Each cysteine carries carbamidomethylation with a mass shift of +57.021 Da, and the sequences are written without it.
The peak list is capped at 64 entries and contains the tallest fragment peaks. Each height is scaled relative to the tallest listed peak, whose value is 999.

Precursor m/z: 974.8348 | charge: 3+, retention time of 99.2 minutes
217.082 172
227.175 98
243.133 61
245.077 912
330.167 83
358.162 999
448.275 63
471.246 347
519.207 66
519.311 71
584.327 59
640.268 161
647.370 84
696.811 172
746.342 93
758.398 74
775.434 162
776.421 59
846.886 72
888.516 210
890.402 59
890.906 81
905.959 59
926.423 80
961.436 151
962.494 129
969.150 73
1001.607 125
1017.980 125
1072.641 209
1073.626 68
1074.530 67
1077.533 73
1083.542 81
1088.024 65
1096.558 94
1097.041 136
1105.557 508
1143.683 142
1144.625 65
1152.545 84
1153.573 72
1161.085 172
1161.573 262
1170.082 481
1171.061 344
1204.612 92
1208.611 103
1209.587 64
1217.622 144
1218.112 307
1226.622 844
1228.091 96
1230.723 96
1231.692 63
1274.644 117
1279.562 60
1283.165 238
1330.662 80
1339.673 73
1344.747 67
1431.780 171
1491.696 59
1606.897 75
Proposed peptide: no confident match
Neutral mass: 2921.483 Da

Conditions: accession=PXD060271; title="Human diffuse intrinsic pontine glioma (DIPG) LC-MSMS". Species of origin: Homo sapiens. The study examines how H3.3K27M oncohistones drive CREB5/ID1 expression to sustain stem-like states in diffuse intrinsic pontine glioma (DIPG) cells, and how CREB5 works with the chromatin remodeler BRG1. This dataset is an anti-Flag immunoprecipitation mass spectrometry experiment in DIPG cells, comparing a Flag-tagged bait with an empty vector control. The sample was digested using trypsin. Instrument: Q Exactive HF (fragmentation by HCD).